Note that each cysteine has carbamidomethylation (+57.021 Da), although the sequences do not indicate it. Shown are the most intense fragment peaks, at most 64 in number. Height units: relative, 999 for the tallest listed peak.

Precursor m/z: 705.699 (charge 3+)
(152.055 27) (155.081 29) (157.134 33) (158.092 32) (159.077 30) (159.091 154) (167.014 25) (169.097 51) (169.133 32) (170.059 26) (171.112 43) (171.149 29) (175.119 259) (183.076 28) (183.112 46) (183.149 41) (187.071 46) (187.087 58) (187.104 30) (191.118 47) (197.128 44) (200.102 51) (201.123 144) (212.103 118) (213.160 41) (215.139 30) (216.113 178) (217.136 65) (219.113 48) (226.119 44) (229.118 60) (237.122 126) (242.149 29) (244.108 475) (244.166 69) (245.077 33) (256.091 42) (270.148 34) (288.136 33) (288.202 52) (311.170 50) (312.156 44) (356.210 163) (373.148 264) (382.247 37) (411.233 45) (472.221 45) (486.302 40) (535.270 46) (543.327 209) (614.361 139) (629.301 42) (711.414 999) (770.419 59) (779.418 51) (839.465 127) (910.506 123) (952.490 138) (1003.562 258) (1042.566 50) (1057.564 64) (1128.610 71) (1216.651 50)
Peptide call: GWEVVESLSAFAQPAGPTIR
ID confidence: 99%
Not ruled out: none found
Elemental formula: C96H147N25O29
Monoisotopic mass: 2114.0797 Da
Intensity explained: 69%
Bond coverage: 13 of 19
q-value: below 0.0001
Protein match: Microcystinase C (SPO1209, Q5LU49)
Precursor neutral mass: 2114.075 Da
Fragment annotation: y7 at 711.414; b2 at 244.108; b3 at 373.148; y1 at 175.119; y5 at 543.327; a2 at 216.113; y7 2+ at 356.210; W immonium at 159.091; int. SL at 201.123; y6 at 614.361; y8 at 839.465; y9 at 910.506; y11 at 1128.610; y10 at 1057.564; int. EV at 229.118; y2 at 288.202; int. PA at 169.097; int. AQ at 200.102; int. AF at 219.113; int. AF-CO at 191.118; int. SL-H2O at 183.112; b4 at 472.221; y8-H2O 2+ at 411.233; int. TI-H2O at 197.128; int. QP at 226.119; y4 at 486.302; y1-NH3 at 158.092; int. SA at 159.077; int. TI at 215.139; int. GP at 155.081

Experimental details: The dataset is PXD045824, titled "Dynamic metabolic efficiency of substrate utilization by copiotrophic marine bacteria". The study covers Alteromonas macleodii and Ruegeria pomeroyi DSS-3. The sample: strain: DSS-3; material: cells; medium: acetate. The digestion used trypsin. Acquired on Orbitrap Fusion.